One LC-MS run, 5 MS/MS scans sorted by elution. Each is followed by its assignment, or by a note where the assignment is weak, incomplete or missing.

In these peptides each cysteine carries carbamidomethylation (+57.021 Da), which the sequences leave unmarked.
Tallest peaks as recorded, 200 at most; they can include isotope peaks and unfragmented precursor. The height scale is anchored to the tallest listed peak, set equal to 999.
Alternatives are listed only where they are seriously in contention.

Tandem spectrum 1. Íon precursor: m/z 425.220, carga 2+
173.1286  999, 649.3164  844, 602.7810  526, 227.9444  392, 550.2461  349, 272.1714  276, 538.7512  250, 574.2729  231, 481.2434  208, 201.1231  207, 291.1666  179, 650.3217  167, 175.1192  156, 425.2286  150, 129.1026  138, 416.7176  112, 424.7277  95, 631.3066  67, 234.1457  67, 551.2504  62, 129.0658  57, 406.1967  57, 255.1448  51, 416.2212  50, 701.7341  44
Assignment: TVVGSDGSK (prob. 0.95)
Mods: none | Backbone bonds with an ion: 5 of 8
Annotation: 129.10 (y1-H2O) | 173.13 (a2) | 201.12 (b2) | 234.15 (y2) | 291.17 (y3) | 406.20 (y4) | 416.22 (precursor-H2O++) | 550.25 (y6) | 551.25 (y6 iso1) | 631.31 (y7-H2O) | 649.32 (y7) | 650.32 (y7 iso1)

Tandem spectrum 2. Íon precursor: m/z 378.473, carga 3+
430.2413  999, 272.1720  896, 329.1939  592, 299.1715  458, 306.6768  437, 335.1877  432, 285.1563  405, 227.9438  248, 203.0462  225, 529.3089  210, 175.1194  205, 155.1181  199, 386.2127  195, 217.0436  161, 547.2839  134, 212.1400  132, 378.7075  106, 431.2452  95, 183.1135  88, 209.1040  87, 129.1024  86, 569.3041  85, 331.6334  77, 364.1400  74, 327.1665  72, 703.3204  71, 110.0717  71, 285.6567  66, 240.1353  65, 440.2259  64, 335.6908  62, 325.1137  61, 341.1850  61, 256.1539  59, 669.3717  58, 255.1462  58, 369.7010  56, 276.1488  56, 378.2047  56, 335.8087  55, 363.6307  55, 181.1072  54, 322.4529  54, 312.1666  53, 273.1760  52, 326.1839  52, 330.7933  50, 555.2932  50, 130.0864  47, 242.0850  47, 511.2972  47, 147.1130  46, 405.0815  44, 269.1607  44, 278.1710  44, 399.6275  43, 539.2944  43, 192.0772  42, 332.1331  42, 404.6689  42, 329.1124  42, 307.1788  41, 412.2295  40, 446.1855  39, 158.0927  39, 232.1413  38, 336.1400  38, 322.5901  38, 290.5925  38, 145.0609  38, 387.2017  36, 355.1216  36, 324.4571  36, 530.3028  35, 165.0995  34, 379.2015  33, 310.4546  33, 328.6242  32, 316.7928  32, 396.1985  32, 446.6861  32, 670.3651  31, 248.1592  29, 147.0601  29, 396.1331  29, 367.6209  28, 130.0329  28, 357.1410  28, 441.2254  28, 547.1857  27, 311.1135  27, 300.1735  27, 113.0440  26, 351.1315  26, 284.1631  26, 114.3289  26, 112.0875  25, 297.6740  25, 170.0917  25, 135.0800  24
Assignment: unidentified

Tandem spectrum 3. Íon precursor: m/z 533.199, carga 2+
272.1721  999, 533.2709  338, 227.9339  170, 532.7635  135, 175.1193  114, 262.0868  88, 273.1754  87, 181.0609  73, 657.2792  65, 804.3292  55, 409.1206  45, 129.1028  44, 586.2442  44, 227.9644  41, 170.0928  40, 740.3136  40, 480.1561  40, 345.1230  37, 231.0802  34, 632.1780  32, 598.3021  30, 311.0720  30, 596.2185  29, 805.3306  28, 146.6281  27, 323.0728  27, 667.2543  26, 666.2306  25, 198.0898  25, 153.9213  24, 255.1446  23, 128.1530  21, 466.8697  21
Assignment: not identified

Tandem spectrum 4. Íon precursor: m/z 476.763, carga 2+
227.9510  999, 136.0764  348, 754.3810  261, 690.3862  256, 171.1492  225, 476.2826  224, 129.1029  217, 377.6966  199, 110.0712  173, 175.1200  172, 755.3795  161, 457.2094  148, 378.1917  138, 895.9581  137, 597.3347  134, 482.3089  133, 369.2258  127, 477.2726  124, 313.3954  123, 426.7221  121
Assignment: none found

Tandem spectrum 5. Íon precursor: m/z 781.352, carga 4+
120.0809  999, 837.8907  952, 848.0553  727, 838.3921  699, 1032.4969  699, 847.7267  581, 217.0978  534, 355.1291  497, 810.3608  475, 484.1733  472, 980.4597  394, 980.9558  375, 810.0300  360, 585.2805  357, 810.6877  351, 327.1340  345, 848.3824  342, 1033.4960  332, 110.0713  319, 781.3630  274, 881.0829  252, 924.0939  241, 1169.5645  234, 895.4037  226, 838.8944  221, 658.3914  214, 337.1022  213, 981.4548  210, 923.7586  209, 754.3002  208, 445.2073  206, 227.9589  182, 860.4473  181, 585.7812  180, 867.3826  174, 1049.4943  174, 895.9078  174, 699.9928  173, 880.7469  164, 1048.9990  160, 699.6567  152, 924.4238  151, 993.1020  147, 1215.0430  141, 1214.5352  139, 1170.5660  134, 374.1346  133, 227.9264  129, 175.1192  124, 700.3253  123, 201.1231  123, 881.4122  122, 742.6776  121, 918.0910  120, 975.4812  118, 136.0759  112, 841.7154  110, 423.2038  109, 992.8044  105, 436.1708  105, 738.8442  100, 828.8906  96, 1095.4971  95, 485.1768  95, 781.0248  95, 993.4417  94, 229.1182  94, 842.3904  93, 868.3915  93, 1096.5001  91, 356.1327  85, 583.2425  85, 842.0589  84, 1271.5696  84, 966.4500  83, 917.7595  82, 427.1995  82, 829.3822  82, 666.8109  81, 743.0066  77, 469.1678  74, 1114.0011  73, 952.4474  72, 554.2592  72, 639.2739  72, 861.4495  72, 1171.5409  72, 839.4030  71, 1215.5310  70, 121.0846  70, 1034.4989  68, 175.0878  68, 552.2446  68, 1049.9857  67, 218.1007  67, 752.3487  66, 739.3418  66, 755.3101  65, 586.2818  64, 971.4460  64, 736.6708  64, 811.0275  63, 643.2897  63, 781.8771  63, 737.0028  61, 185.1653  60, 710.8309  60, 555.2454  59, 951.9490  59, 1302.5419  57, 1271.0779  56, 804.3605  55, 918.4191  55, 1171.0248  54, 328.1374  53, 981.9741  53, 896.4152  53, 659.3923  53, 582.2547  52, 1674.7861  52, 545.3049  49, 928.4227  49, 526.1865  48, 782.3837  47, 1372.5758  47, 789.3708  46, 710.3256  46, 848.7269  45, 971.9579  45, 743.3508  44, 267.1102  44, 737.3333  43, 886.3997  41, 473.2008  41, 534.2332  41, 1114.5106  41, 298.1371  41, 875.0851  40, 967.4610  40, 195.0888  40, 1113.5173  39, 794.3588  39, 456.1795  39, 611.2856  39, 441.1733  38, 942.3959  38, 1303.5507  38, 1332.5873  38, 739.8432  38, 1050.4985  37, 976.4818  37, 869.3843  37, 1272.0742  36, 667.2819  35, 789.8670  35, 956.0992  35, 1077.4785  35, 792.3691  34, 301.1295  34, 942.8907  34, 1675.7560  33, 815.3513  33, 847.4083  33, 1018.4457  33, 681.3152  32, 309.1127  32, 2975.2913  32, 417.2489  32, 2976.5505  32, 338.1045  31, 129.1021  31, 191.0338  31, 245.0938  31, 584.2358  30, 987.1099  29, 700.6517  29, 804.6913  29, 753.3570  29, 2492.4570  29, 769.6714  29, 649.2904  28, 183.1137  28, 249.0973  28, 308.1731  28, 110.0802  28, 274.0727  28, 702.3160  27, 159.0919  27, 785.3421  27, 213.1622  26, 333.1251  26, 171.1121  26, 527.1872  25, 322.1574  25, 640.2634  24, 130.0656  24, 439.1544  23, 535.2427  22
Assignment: none found
Part of the spectrum fits: FWEVISDEHGIDPTGTYHGDSDLQLER [z=4] - 175.12 (y1) | 417.25 (y3) | 545.30 (y4) | 658.39 (y5) | 860.45 (y7) | 1032.50 (y9)

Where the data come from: The study's record names Mus musculus and Heterocephalus glaber. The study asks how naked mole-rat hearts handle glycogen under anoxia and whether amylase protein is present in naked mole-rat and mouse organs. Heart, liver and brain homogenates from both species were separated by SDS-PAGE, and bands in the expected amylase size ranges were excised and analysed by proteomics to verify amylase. Tissue homogenized in RIPA, SDS-PAGE, gel bands (22-65 kDa) excised, reduced, alkylated, trypsin digested, StageTip cleanup; nanoLC C18 on Orbitrap Exploris 480 with FAIMS (-40/-60 V), DDA top 12. The sample: extract: in-gel tryptic digest. Enzyme: trypsin. Acquisition details: instrument Orbitrap Exploris 480, fragmentation HCD.